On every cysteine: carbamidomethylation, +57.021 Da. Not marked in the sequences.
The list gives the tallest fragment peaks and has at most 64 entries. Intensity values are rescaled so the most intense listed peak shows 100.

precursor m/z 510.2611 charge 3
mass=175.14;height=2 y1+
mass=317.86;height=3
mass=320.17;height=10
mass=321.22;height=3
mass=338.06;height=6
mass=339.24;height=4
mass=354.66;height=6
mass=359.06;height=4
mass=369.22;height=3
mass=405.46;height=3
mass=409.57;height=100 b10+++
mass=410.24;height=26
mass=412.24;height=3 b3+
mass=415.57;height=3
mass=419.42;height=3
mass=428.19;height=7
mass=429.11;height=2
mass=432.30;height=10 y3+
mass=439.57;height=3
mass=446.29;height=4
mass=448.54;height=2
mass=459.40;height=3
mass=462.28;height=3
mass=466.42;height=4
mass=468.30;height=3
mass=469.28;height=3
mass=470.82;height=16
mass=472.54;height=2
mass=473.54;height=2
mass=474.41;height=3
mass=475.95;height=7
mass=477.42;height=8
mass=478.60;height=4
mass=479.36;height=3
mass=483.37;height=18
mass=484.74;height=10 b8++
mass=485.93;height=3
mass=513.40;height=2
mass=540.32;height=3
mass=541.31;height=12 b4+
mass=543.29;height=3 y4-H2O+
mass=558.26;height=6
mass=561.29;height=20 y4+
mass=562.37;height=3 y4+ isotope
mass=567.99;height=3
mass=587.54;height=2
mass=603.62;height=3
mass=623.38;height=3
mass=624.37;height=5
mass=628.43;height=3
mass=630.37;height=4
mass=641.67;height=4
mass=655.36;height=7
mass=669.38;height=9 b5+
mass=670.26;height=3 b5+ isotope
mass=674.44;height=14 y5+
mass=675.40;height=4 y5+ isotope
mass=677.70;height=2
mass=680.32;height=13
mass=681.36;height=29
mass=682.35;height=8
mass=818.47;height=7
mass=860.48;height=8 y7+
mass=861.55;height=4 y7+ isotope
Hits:
* (fo)-IRNEKGEIEQER (80%)
* IRNEK(fo)GEIEQER (10%)
Precursor neutral mass: 1527.761 Da

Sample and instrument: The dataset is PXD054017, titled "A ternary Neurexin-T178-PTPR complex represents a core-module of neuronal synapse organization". Species in the dataset: Mus musculus and Rattus norvegicus. Cleavage enzyme: trypsin. These are CID spectra. MS2 resolution: low (0.5 m/z tolerance).